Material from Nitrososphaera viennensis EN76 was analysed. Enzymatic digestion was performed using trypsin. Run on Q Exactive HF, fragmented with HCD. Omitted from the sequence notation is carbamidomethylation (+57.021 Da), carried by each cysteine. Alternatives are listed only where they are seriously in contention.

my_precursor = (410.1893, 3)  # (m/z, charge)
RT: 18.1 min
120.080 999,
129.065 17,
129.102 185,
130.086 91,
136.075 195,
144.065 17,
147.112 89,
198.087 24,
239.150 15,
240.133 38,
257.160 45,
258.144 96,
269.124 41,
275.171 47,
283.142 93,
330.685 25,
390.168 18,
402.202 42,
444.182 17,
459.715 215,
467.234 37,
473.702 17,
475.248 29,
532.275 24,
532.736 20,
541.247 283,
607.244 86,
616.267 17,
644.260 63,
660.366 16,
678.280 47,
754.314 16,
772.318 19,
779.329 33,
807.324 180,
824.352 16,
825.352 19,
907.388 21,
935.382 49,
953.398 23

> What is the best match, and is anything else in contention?
FYDRGDAEQK (prob. 99%)

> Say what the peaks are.
120.080 -> immonium F, 541.247 -> y9 2+, 459.715 -> y8 2+, 136.075 -> immonium Y, 129.102 -> y1-H2O, 258.144 -> y2-NH3, 283.142 -> a2, 130.086 -> y1-NH3, 147.112 -> y1, 275.171 -> y2, 257.160 -> y2-H2O, 402.202 -> y7 2+, 475.248 -> y4, 825.352 -> b7, 444.182 -> int. DRGD, 754.314 -> b6